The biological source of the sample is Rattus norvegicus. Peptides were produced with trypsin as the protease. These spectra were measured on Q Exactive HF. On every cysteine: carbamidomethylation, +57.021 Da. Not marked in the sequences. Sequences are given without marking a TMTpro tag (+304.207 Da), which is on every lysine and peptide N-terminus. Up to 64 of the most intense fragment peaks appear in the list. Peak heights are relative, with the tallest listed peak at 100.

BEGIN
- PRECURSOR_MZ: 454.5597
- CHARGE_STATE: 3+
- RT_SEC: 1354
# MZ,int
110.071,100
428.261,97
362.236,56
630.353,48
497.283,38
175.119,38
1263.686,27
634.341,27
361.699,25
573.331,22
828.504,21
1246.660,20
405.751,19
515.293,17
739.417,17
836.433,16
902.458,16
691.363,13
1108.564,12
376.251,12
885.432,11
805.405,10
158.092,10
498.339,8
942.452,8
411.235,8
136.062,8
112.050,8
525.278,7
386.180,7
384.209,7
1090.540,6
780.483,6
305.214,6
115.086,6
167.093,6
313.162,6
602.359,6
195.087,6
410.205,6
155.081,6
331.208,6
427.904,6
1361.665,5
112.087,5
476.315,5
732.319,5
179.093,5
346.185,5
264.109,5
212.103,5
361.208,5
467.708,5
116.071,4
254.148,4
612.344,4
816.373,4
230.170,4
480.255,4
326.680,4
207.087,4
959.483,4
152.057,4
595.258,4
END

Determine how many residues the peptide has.
Residue count: 10.

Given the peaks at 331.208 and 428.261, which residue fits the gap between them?
The spacing comes out at 97.053. That corresponds to proline (P), residue mass 97.053.

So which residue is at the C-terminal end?
It is arginine (R).

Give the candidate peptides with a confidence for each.
GPNGHS[Phospho]PGVR (0.99)

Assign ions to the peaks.
110.071 → immonium H
112.087 → immonium R-NH3
155.081 → int. PG
158.092 → y1-NH3
167.093 → int. GH-CO
175.119 → y1
195.087 → int. GH
212.103 → int. PN
254.148 → int. PGV
305.214 → intact tag
331.208 → y3
346.185 → y7-H3PO4 2+
362.236 → b1
384.209 → b5 2+
411.235 → y4-NH3
428.261 → y4
467.708 → b6 2+
497.283 → y5-H3PO4
573.331 → b3
595.258 → y5
602.359 → a4
612.344 → b4-H2O
630.353 → b4
634.341 → y6-H3PO4
691.363 → y7-H3PO4
732.319 → y6
805.405 → y8-H3PO4
836.433 → b6-H3PO4
902.458 → y9-H3PO4
1361.665 → parent

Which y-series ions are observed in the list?
y1, y3, y4, y5 and y6.

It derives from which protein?
Zinc finger FYVE domain-containing protein 1 (Zfyve1, D4A3T4), residues 76 to 85.